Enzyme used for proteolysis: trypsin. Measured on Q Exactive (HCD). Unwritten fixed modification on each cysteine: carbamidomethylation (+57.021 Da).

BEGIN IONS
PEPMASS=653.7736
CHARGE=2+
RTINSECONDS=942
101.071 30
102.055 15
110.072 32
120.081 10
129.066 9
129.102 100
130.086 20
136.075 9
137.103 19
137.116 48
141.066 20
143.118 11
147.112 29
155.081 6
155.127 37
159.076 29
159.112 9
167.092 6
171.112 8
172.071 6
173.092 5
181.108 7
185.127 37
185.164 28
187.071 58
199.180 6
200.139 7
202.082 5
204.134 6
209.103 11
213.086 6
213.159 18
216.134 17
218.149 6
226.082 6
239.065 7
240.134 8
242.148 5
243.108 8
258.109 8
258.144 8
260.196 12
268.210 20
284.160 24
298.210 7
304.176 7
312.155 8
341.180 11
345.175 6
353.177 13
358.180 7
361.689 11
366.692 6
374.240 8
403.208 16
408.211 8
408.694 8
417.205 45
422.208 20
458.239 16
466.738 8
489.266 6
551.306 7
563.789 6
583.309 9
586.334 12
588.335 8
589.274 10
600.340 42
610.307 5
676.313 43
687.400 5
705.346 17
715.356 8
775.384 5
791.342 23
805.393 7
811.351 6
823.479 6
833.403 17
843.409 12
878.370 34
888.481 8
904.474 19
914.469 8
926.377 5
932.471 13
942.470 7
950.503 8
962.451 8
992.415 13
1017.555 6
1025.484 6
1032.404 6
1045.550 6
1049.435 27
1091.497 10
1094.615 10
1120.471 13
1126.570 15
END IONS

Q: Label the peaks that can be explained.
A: y1 +R[Label:13C(6)15N(4)] 185.127; y2 +L 298.210; y3 +C 458.239; y4 +M 589.274; y5 +S 676.313; y6 +D 791.342; y7 +S 878.370; y8 +N 992.415; y9 +G 1049.435; y10 +A 1120.471; b2 +GE 187.071; b3 +A 258.109; y9-NH3 1032.404; a2 159.076; AGN internal 243.108; imm E 102.055

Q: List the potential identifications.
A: GEAGNSDSMCLR[Label:13C(6)15N(4)]
Posterior probability: 99%